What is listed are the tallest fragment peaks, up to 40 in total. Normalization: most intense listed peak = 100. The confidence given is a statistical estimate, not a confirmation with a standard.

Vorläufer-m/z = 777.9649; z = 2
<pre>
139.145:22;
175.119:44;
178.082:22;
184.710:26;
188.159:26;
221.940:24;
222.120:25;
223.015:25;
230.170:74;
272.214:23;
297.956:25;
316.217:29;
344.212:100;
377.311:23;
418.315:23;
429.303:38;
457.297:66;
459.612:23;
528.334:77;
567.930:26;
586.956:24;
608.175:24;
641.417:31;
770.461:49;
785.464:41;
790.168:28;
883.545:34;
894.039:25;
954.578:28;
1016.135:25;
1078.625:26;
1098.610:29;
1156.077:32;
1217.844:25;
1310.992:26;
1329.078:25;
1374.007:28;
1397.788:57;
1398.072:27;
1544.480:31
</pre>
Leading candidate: (tmt)-NLALELAAQNIR
Chance of being right: 99%
Molecular formula: C65[13C]4H120N19[15N]O20; Monoisotopic mass: 1553.9092 Da; Precursor mass error: +3.9 ppm; Intensity explained: 45%; Bond coverage: 8 of 11; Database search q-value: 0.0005; Order taken from the database: A8-I11
Peak labels:
<pre>
139.145:22 (none);
175.119:44 (y1);
178.082:22 (none);
184.710:26 (none);
188.159:26 (none);
221.940:24 (none);
222.120:25 (none);
223.015:25 (none);
230.170:74 (intact tag);
272.214:23 (none);
297.956:25 (none);
316.217:29 (a1);
344.212:100 (b1);
377.311:23 (none);
418.315:23 (none);
429.303:38 (a2);
457.297:66 (b2);
459.612:23 (none);
528.334:77 (b3);
567.930:26 (none);
586.956:24 (none);
608.175:24 (none);
641.417:31 (b4);
770.461:49 (b5);
785.464:41 (y7);
790.168:28 (none);
883.545:34 (b6);
894.039:25 (none);
954.578:28 (b7);
1016.135:25 (none);
1078.625:26 (none);
1098.610:29 (none);
1156.077:32 (none);
1217.844:25 (none);
1310.992:26 (none);
1329.078:25 (none);
1374.007:28 (none);
1397.788:57 (none);
1398.072:27 (none);
1544.480:31 (none)
</pre>

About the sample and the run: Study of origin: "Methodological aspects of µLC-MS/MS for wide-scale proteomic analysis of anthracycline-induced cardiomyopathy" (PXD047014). Sample origin: Oryctolagus cuniculus. LV myocardium lysed in SDC/urea, TCEP/MMTS, acetone precipitation, Lys-C/trypsin digestion, TMT 10-plex labelling and pooling, high-pH reversed-phase fractionation, microflow (HALO C18, 1 mm) or nanoflow LC on Q Exactive Plus, positive mode MS2. Recorded for this sample: strain: New Zealand White; material: left ventricular myocardium; tmt channels: daunorubicin-treated and saline control, 3 animals each. Proteolytic enzyme: trypsin. Fragmented using HCD.